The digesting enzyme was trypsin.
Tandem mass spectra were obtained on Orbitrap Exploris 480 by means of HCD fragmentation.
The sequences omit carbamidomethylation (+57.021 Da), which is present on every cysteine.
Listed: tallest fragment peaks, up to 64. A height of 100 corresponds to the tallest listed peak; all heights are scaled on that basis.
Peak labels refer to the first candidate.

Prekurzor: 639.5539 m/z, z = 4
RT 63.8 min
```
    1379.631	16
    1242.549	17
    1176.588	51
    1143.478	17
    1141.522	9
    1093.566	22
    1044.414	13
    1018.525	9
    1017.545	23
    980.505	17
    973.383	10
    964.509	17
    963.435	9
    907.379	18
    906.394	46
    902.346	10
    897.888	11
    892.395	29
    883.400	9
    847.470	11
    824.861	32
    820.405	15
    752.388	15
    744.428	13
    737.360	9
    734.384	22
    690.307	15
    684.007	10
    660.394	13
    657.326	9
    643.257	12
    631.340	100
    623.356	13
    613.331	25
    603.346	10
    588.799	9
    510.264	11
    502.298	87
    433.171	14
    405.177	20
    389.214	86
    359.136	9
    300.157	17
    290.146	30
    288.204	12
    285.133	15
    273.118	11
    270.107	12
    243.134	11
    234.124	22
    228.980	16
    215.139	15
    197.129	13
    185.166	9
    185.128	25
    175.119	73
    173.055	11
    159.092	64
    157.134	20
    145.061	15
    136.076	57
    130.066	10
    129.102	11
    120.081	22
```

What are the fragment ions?
175.119 is y1 +R; 290.146 is y2 +D; 389.214 is y3 +V; 502.298 is y4 +I; 631.340 is y5 +E; 744.428 is y6 +I; 964.509 is y8 +GY; 1176.588 is y10 +PD; 588.799 is y10++; 657.326 is y11++ +H; 684.007 is y19+++; 173.055 is b2 +DG; 359.136 is b3 +W; 643.257 is b5 +FH; 902.346 is b8 +SGD; 973.383 is b9 +A; 1044.414 is b10 +A; 1143.478 is b11 +V; 1242.549 is b12 +V; 1379.631 is b13 +H; 690.307 is b13++; 824.861 is b16++ +PDG; 906.394 is b17++ +Y; 273.118 is y2-NH3; 613.331 is y5-H2O; 145.061 is a2; 215.139 is int IE-CO; 243.134 is int IE; 270.107 is int PDG; 285.133 is int FH; 433.171 is int PDGY; 120.081 is immonium F; 136.076 is immonium Y; 159.092 is immonium W

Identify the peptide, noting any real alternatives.
DGWFHSGDAAVVHPDGYIEIVDR
Confidence: 0.99
Runners-up: none

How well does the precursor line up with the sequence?
With a calculated m/z of 639.5542, the error comes to -0.5 ppm.

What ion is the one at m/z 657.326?
m/z 657.326 is identified as y11++, representing the last 11 residues (HPDGYIEIVDR), charge 2+.

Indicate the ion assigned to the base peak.
Assignment for m/z 631.340: y5, i.e. the last 5 residues (EIVDR), charge 1+.